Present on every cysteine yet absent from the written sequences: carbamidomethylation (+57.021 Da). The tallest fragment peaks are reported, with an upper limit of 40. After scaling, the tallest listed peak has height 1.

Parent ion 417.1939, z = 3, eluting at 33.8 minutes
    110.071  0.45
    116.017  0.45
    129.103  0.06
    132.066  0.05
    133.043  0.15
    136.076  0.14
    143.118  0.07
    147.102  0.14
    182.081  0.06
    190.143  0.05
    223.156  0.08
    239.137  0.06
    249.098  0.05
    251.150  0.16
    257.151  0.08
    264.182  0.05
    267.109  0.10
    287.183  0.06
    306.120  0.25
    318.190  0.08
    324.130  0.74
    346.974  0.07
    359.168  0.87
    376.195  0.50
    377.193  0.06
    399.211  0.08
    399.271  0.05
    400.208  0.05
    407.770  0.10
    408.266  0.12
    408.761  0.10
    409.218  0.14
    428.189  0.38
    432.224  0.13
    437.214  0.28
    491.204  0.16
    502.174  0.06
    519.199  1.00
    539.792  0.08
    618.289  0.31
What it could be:
* RSDCLGEHLY	99%
Mods: only the fixed ones | Chemical formula: C52H80N16O18S | Matched intensity: 58% | Cleavages seen: 5 of 9 | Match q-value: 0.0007 | From protein: Methylosome subunit pICln (CLNS1A, P54105) | Position in protein: 70-79 | Neutral mass: 1248.560 Da | Order not fixed by the main ion series: R1-D3, G6-E7, H8-L9
Fragment matches:
ion	m/z
y1	182.081
y3	432.224
y5	618.289
b3	359.168
b4	519.199
b4-NH3	502.174
a4	491.204
int. GEH-H2O	306.120
int. GEH	324.130
int. LGEH	437.214
Imm-H	110.071
Imm-C(cam)	133.043
Imm-Y	136.076

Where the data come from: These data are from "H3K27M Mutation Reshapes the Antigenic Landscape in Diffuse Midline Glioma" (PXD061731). The sample derives from Homo sapiens. The sample: strain: BT245; material: cells; genotype: H3K27M knockout (mutant H3F3A allele disrupted); health: diffuse midline glioma, H3K27-altered; treatment: untreated; medium: tumour stem medium; extract: HLA class I immunoprecipitation (W6/32). No protease was used to prepare these peptides. MS2 spectra: HCD, acquired on Orbitrap Exploris 480.